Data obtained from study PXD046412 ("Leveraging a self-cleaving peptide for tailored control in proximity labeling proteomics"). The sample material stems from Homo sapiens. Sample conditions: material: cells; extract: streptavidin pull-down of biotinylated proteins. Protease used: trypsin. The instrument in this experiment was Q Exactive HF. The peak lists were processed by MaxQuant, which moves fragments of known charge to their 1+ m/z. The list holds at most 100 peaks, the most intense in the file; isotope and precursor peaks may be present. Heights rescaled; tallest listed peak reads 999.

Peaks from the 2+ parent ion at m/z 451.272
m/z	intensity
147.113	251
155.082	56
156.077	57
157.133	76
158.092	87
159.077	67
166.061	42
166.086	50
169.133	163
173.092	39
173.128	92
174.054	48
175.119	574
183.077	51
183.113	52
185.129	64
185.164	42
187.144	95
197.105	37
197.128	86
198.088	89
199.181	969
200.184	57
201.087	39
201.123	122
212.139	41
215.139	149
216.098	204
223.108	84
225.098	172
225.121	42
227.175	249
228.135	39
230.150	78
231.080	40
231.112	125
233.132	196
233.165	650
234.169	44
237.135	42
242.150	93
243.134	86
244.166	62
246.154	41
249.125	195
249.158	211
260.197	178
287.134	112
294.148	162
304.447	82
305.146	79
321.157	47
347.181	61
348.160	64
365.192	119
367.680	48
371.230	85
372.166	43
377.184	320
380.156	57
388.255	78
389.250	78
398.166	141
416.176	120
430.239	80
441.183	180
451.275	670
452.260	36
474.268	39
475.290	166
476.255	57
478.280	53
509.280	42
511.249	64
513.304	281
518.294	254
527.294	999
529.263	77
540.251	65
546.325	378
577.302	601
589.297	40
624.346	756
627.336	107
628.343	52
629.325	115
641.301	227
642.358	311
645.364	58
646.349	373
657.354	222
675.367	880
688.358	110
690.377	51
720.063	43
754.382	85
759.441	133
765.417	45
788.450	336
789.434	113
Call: ILEASQLK
Probability correct: 99%
Chemical formula: C40H72N10O13; Calculated monoisotopic mass: 900.5280 Da; Share of listed intensity explained: 29%; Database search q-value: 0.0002; From protein: DNA-directed RNA polymerase, mitochondrial (POLRMT, O00411); Protein positions: 1198-1205
Assignments:
- 147.113: y1
- 260.197: y2
- 388.255: y3
- 475.290: y4
- 546.325: y5
- 675.367: y6
- 788.450: y7
- 227.175: b2
- 371.230: y3-NH3
- 657.354: y6-H2O
- 199.181: a2
- 451.275: precursor 2+
- 287.134: int ASQ
- 416.176: int EASQ
- 200.184: a2 M+1